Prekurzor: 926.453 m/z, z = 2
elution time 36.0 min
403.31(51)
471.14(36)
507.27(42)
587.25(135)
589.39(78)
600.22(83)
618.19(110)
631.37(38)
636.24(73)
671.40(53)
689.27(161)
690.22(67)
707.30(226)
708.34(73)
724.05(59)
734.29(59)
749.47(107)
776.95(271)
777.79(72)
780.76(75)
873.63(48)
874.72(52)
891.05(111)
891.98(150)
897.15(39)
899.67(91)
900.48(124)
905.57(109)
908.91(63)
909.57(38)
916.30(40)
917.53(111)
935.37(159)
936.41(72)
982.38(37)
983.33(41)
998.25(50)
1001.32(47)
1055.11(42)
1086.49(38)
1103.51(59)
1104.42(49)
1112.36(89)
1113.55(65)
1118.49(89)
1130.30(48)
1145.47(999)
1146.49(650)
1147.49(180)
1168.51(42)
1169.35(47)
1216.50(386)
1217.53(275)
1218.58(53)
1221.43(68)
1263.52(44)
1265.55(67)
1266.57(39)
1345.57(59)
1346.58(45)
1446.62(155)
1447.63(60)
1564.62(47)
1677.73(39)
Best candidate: EYITEAPIWC[Carbamidomethyl]SVDLR (99%)
Modified residues: carbamidomethylation on C10
Explained intensity: 59%
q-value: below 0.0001
Precursor neutral mass: 1850.891 Da
Residues whose order the peaks leave open: E1-I3, P7-I8, S11-V12
Interpreted peaks:
403.31(51) "y3"
471.14(36) "unknown"
507.27(42) "b4"
587.25(135) "unknown"
589.39(78) "y5"
600.22(83) "unknown"
618.19(110) "b5-H2O"
631.37(38) "unknown"
636.24(73) "b5"
671.40(53) "unknown"
689.27(161) "b6-H2O"
690.22(67) "b6-H2O iso1"
707.30(226) "b6"
708.34(73) "b6 iso1"
724.05(59) "y12^2"
734.29(59) "unknown"
749.47(107) "y6"
776.95(271) "unknown"
777.79(72) "unknown"
780.76(75) "unknown"
873.63(48) "unknown"
874.72(52) "unknown"
891.05(111) "unknown"
891.98(150) "unknown"
897.15(39) "unknown"
899.67(91) "unknown"
900.48(124) "unknown"
905.57(109) "unknown"
908.91(63) "unknown"
909.57(38) "unknown"
916.30(40) "unknown"
917.53(111) "unknown"
935.37(159) "y7"
936.41(72) "y7 iso1"
982.38(37) "unknown"
983.33(41) "unknown"
998.25(50) "unknown"
1001.32(47) "unknown"
1055.11(42) "unknown"
1086.49(38) "unknown"
1103.51(59) "b9"
1104.42(49) "b9 iso1"
1112.36(89) "unknown"
1113.55(65) "unknown"
1118.49(89) "unknown"
1130.30(48) "unknown"
1145.47(999) "y9"
1146.49(650) "y9 iso1"
1147.49(180) "unknown"
1168.51(42) "unknown"
1169.35(47) "unknown"
1216.50(386) "y10"
1217.53(275) "y10 iso1"
1218.58(53) "unknown"
1221.43(68) "unknown"
1263.52(44) "b10"
1265.55(67) "unknown"
1266.57(39) "unknown"
1345.57(59) "y11"
1346.58(45) "y11 iso1"
1446.62(155) "y12"
1447.63(60) "y12 iso1"
1564.62(47) "b13"
1677.73(39) "b14"

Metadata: Taxon: Eubacterium limosum. Protein digestion was performed with trypsin. MS used: Orbitrap Fusion. Fragments were measured at unit resolution, so match them within 0.5 m/z.